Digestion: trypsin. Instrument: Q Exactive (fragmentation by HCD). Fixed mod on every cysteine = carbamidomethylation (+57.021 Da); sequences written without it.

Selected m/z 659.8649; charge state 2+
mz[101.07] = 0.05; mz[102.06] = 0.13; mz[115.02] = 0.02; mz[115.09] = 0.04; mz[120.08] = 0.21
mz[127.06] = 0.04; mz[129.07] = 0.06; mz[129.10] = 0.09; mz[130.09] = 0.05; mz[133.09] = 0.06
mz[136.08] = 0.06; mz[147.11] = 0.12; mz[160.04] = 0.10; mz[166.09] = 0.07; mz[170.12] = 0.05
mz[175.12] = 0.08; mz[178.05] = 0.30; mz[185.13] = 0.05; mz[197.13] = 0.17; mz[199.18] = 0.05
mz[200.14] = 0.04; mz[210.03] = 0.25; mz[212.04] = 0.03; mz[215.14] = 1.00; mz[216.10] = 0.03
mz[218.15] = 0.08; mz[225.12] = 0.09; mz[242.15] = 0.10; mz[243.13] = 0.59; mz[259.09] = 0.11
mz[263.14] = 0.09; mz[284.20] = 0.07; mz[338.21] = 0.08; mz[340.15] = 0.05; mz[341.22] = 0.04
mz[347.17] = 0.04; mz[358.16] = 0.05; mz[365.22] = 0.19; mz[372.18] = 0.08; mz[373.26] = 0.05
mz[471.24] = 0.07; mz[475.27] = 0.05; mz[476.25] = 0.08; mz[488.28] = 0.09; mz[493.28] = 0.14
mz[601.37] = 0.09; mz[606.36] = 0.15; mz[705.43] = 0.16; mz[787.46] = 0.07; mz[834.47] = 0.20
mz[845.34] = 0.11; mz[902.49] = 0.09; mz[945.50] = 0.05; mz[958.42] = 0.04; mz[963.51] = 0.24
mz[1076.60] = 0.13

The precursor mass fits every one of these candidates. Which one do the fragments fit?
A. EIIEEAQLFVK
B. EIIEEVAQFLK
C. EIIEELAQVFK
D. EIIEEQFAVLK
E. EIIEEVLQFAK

E = EIIEEVLQFAK. The b and y ions that match come to 6 for A, 7 for B, 6 for C, 6 for D and 10 for E.

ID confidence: 0.99
Matched peaks: 101.07: immonium Q | 102.06: a1 | 120.08: immonium F | 129.10: y1-H2O | 130.09: y1-NH3 | 147.11: y1 | 200.14: y2-H2O | 215.14: a2 | 218.15: y2 | 225.12: b2-H2O | 242.15: internal LQ | 243.13: b2 | 259.09: internal EE | 338.21: b3-H2O | 340.15: internal EEV-H2O | 341.22: internal VLQ | 347.17: internal QFA | 358.16: internal EEV | 365.22: y3 | 372.18: internal IEE | 471.24: internal IEEV | 475.27: y4-H2O | 476.25: y4-NH3 | 493.28: y4 | 606.36: y5 | 705.43: y6 | 834.47: y7 | 945.50: y8-H2O | 963.51: y8 | 1076.60: y9